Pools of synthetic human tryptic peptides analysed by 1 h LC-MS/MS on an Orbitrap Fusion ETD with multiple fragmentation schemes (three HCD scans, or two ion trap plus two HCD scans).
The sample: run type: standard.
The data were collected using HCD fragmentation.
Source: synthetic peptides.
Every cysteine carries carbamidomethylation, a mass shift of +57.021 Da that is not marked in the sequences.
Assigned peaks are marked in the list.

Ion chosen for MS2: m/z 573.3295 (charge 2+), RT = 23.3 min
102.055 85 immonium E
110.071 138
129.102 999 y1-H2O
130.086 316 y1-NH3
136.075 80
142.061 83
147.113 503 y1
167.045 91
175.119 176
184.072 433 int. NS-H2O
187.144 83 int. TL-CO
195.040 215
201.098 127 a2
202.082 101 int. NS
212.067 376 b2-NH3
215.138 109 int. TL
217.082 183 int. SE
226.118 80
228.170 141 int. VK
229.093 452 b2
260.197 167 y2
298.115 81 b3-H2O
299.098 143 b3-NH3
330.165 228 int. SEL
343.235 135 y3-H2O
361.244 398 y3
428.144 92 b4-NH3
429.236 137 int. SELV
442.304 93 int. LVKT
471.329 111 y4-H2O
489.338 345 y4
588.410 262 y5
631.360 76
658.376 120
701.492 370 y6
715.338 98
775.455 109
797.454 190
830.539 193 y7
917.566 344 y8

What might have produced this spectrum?
#1 NNSELVKTLK (prob. 0.99)

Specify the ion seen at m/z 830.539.
The ion y7 gives the peak at m/z 830.539; it corresponds to the last 7 residues (ELVKTLK), charge 1+.

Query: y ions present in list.
y1, y2, y3, y4, y5, y6, y7 and y8.

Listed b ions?
b2.

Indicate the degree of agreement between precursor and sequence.
The calculated m/z equals 573.3299; accordingly, the error equals -0.6 ppm.